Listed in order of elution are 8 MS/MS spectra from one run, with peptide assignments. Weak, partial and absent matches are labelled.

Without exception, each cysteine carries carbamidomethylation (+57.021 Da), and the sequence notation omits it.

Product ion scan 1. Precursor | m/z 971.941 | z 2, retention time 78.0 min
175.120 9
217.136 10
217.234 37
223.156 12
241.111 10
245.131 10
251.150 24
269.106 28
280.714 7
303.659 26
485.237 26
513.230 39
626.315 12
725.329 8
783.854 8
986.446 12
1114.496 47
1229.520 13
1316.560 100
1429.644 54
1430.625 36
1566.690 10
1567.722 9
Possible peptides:
1. IMMHLSDQFNSWNYR isolated at M+1, 99%
PTMs: none | Bond coverage: 9 of 14 | Protein match: YrdC-like domain-containing protein (SMU_1377c, Q8DTG7)
What each peak is: 175.120 = y1, 217.136 = a2, 223.156 = int. HL-CO, 241.111 = int. MH-CO, 245.131 = b2, 251.150 = int. HL, 269.106 = int. MH, 485.237 = a4, 513.230 = b4, 626.315 = b5, 725.329 = y5, 783.854 = y12++, 986.446 = y7, 1114.496 = y8, 1229.520 = y9, 1316.560 = y10, 1429.644 = y11, 1566.690 = y12

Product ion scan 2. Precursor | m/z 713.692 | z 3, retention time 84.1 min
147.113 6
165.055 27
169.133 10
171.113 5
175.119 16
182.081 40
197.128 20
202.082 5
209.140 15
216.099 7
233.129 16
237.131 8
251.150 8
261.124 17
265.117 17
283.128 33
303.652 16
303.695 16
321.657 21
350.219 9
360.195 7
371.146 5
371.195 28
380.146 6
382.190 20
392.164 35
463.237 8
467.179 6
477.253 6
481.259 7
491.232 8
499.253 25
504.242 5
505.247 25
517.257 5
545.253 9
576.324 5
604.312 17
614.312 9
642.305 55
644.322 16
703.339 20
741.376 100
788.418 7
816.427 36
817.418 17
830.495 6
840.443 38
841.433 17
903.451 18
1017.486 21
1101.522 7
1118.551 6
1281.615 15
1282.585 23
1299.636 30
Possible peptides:
1. VPYMIHVPGTDKGFISNTY, 90%
PTMs: none | Bond coverage: 8 of 18 | Protein match: LTA synthase family protein (IGS65_004215, A0AAX1K4M8)
What each peak is: 169.133 = a2, 182.081 = y1, 197.128 = b2, 202.082 = int. SN, 216.099 = int. NT, 233.129 = int. PY-CO, 251.150 = int. IH, 261.124 = int. PY, 265.117 = y2-H2O, 283.128 = y2, 350.219 = int. IHV, 360.195 = b3, 371.195 = b6++, 380.146 = y3-NH3, 382.190 = int. MIH, 392.164 = int. PYM, 463.237 = a4, 467.179 = y4-NH3, 481.259 = int. MIHV, 491.232 = b4, 499.253 = int. PGTDK, 505.247 = int. PYMI, 545.253 = int. YMIH, 576.324 = a5, 604.312 = b5, 642.305 = int. PYMIH, 741.376 = b6, 840.443 = b7, 1281.615 = y12-H2O, 1282.585 = y12-NH3, 1299.636 = y12

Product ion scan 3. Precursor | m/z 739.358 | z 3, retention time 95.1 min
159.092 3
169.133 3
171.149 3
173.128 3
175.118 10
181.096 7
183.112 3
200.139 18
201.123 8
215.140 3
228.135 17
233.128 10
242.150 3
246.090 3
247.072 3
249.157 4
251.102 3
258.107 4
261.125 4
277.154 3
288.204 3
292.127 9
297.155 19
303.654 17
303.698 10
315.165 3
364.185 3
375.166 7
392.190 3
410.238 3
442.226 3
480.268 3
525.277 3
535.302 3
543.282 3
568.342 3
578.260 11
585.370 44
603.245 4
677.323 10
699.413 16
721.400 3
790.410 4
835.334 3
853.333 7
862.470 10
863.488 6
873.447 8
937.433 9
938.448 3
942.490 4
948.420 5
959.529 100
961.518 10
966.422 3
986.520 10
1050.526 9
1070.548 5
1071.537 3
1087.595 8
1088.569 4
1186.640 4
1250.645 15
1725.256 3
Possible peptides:
1. MN[Deamidated]EQVSYLYQPYNPSILR, 55%
2. MNEQ[Deamidated]VSYLYQPYNPSILR, 40%
Protein match: Phosphoenolpyruvate-protein phosphotransferase (ptsI, P45595)
What each peak is for the leading candidate: 173.128 = int. SI-CO, 175.118 = y1, 183.112 = int. SI-H2O, 200.139 = int. QV-CO, 201.123 = int. SI, 228.135 = int. QV, 233.128 = int. PY-CO, 247.072 = b2, 249.157 = int. YL-CO, 251.102 = int. SY, 258.107 = int. EQ, 261.125 = int. PY, 277.154 = int. YL, 288.204 = y2, 292.127 = int. YQ, 297.155 = int. QVS-H2O, 315.165 = int. QVS, 364.185 = int. SYL, 375.166 = int. PYN, 480.268 = y8++, 535.302 = y9-H2O++, 568.342 = y5-NH3, 585.370 = y5, 603.245 = b5, 699.413 = y6, 835.334 = b7-H2O, 853.333 = b7, 862.470 = y7, 942.490 = y8-NH3, 948.420 = b8-H2O, 959.529 = y8, 966.422 = b8, 1070.548 = y9-NH3, 1087.595 = y9, 1250.645 = y10

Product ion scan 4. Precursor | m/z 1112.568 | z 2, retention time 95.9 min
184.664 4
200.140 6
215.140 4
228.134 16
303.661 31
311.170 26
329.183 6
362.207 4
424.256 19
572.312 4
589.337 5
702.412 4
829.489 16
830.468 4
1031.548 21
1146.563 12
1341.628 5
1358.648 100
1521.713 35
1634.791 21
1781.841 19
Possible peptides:
1. NLTLFLYPDDSDKNGELLR isolated at M+1, 99%
PTMs: none | Bond coverage: 9 of 18 | Protein match: Alpha-1,4 glucan phosphorylase (glgP, A0AAX1K2T9)
What each peak is: 200.140 = a2, 215.140 = int. LT, 228.134 = b2, 311.170 = b3-H2O, 329.183 = b3, 362.207 = int. TLF, 424.256 = b4-H2O, 572.312 = b5-NH3, 589.337 = b5, 702.412 = b6, 829.489 = y7, 1031.548 = y9, 1146.563 = y10, 1341.628 = y12-NH3, 1358.648 = y12, 1521.713 = y13, 1634.791 = y14, 1781.841 = y15

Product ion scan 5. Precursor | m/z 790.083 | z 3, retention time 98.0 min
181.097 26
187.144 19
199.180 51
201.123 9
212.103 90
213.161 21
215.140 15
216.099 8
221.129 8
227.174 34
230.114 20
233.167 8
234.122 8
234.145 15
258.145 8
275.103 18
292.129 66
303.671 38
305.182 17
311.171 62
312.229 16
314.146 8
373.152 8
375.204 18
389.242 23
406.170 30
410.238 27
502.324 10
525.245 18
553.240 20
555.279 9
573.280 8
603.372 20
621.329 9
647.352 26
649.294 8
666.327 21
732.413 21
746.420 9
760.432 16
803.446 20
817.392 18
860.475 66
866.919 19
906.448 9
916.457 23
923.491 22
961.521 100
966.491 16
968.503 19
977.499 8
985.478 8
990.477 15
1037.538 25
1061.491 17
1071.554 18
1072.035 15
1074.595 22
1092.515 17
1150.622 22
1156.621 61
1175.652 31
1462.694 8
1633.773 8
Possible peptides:
1. ILPNVVVATGADDISYSNVIASK plus a sodium ion in place of a proton (+21.982 Da), site not determined, 40%
2. something else, 60%
What each peak is: 199.180 = a2, 201.123 = y4-NH3++, 227.174 = b2, 234.145 = y2, 305.182 = y3, 817.392 = y16++, 866.919 = y17++, 916.457 = y18++, 968.503 = y9, 1071.554 = y21++, 1633.773 = y16

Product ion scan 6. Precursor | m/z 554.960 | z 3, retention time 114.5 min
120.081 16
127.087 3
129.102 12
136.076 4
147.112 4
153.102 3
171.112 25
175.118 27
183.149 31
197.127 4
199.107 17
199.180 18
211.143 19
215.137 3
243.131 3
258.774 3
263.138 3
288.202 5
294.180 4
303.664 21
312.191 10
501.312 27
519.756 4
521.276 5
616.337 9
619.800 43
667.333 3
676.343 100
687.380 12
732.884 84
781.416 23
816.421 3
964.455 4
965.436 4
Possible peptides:
1. TPLLEALSEADNVLR with a sodium ion in place of a proton (+21.982 Da); the site is not settled, 90%
Protein match: Cell division protein FtsZ (ftsZ, A0AAX1K0U4)
What each peak is: 171.112 = a2, 175.118 = y1, 183.149 = int. PL-CO, 199.107 = b2, 211.143 = int. PL, 215.137 = int. LE-CO, 243.131 = int. LE, 288.202 = y2, 294.180 = b3-H2O, 312.191 = b3, 501.312 = y4, 519.756 = y9++, 521.276 = y14+++, 616.337 = y5, 619.800 = y11++, 667.333 = y12-H2O++, 676.343 = y12++, 687.380 = y6, 732.884 = y13++, 781.416 = y14++

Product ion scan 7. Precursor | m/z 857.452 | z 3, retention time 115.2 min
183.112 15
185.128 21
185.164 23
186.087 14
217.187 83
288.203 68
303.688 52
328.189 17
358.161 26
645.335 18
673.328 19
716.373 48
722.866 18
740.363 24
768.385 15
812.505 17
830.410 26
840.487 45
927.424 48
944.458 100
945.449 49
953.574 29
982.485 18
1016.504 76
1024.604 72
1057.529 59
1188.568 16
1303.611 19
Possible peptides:
1. KQLQTQLLAIEDMLNNAQNDLR isolated at M+1, 99%
PTMs: none | Bond coverage: 11 of 21 | Protein match: Sensor histidine kinase (IGS65_005490, A0AAX1K0T8)
What each peak is: 185.128 = int. LA, 186.087 = int. NA, 288.203 = y2, 358.161 = int. IED, 645.335 = y5, 716.373 = y6, 830.410 = y7, 840.487 = b7, 927.424 = y8-NH3, 944.458 = y8, 953.574 = b8, 1024.604 = b9, 1057.529 = y9, 1188.568 = y10, 1303.611 = y11

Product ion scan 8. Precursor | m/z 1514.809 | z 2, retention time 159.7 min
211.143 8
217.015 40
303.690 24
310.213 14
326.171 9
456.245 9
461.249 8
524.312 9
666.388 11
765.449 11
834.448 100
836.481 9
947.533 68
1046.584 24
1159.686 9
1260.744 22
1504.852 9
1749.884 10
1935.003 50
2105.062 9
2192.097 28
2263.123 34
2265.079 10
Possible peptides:
1. VLGADPLVASGIGEEDMLTLVLPYIQSAR isolated at M+1, 90%
PTMs: none | Bond coverage: 13 of 28 | Protein match: Dipeptidase (IGS65_001815, A0AAX1K648)
What each peak is: 211.143 = int. PL, 310.213 = int. PLV, 326.171 = int. DPL, 456.245 = b5, 461.249 = y4, 666.388 = b7, 765.449 = b8, 834.448 = y7, 836.481 = b9, 947.533 = y8, 1046.584 = y9, 1159.686 = y10, 1260.744 = y11, 1504.852 = y13, 1749.884 = b18-H2O, 1935.003 = y17, 2105.062 = y19, 2192.097 = y20, 2263.123 = y21

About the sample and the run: Material from Streptococcus mutans serotype C was analysed. Sample details: material: cytoplasmic membrane; medium: Terleckyj defined medium; genotype: wild type. The proteins underwent trypsin digestion. Note that the instrument was Q Exactive HF.